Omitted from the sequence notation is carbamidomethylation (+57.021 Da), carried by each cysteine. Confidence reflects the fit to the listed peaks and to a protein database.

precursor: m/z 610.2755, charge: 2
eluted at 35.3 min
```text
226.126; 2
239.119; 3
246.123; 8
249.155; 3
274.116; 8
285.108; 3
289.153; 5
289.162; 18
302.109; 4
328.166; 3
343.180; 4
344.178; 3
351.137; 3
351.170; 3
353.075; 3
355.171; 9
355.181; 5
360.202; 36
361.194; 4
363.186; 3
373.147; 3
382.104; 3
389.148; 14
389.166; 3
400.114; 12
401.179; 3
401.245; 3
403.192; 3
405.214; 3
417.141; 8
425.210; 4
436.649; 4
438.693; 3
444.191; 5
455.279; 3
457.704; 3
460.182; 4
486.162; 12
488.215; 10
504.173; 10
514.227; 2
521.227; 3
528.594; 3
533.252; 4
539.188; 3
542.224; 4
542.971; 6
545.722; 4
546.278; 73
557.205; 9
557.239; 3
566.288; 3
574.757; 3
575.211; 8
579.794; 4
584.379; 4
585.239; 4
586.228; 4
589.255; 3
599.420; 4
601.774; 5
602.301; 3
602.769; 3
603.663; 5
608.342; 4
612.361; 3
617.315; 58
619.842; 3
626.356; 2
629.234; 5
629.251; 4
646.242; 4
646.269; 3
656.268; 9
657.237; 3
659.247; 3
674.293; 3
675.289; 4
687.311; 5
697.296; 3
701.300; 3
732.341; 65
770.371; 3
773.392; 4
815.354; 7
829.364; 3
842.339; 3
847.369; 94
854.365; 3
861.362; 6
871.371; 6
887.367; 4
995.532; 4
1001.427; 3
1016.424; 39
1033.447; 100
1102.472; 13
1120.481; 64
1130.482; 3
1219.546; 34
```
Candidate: VSWDDAWAGGR
Estimated confidence: 0.99
PTMs: none
Theoretical neutral mass: 1218.5418 Da
Share of listed intensity explained: 67%
Cleavages seen: 8 of 10
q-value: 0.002
Organism: Caulobacter vibrioides
Termini: one end was not made by the enzyme
Residues whose order the peaks leave open: G9-R11
Peaks accounted for: 289.162 y3, 360.202 y4, 389.148 int. SWD, 417.141 int. WDD, 444.191 int. DAWA, 488.215 b4, 504.173 int. SWDD, 546.278 y5, 617.315 y6, 656.268 b6-H2O, 732.341 y7, 829.364 y8-H2O, 842.339 b7-H2O, 847.369 y8, 1016.424 y9-NH3, 1033.447 y9, 1102.472 y10-H2O, 1120.481 y10, 1219.546 parent

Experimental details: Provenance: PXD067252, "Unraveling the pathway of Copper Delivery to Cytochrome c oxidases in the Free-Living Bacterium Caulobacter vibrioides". Sample from Caulobacter vibrioides NA1000. Sample details: strain: NA1000; material: whole cells. The digestion used trypsin. The measurements were made on timsTOF Pro.